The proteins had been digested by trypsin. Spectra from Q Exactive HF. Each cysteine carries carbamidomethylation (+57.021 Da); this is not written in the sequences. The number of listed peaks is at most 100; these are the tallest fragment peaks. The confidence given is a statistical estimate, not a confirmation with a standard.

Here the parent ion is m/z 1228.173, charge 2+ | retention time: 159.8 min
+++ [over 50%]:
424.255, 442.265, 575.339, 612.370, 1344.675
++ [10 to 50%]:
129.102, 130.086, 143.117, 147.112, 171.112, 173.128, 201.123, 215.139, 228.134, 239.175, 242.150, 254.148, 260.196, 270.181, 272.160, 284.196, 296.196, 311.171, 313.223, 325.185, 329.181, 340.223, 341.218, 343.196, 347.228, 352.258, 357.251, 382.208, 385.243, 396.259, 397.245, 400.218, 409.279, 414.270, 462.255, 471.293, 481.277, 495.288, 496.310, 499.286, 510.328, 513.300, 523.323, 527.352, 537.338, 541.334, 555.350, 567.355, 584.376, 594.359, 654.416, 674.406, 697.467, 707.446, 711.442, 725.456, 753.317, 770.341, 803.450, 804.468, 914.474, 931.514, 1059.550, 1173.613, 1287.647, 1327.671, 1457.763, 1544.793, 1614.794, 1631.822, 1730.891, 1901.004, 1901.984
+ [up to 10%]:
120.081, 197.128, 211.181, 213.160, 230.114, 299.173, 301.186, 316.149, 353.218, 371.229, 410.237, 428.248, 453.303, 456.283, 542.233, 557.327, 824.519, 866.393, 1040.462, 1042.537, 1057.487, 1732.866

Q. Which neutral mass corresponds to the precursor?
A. With 1.00728 as the proton mass, (m/z − 1.00728) × 2 = 2454.331 Da.

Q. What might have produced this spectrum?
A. AVITGLGIVSSIGNNQQEVLDSLK
Conf.: 0.99

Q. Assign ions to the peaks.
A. y1-18 129.102, y1-17 130.086, a2 143.117, y1 147.112, b2 171.112, int(SI-28) 173.128, int(IT-18) 197.128, int(SI) 201.123, int(VI) 213.160, int(IT) 215.139, int(GLG) 228.134, int(ITG-18) 254.148, y2 260.196, int(GIV) 270.181, int(ITG) 272.160, b3 284.196, int(LDS) 316.149, int(TGLG) 329.181, int(GLGI) 341.218, y3 347.228, a4 357.251, int(VITG) 371.229, b4 385.243, a5 414.270, b5-18 424.255, b5 442.265, y4 462.255, a6 527.352, b6-18 537.338, b6 555.350, y5-18 557.327, y5 575.339, a7 584.376, b7-18 594.359, b7 612.370, y6 674.406, b8-18 707.446, b8 725.456, y7 803.450, b9 824.519, y8-17 914.474, y8 931.514, y9-17 1042.537, y10 1173.613, y11 1287.647, y12 1344.675, y13 1457.763, y14 1544.793, y15-17 1614.794, y15 1631.822, y16 1730.891, y18 1901.004

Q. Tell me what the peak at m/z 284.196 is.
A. At m/z 284.196 the ion is b3, which denotes the first 3 residues (AVI), charge 1+.

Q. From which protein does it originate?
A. 3-oxoacyl-[acyl-carrier-protein] synthase 1 (fabB, B4EZG2, Proteus mirabilis), residues 4 to 27.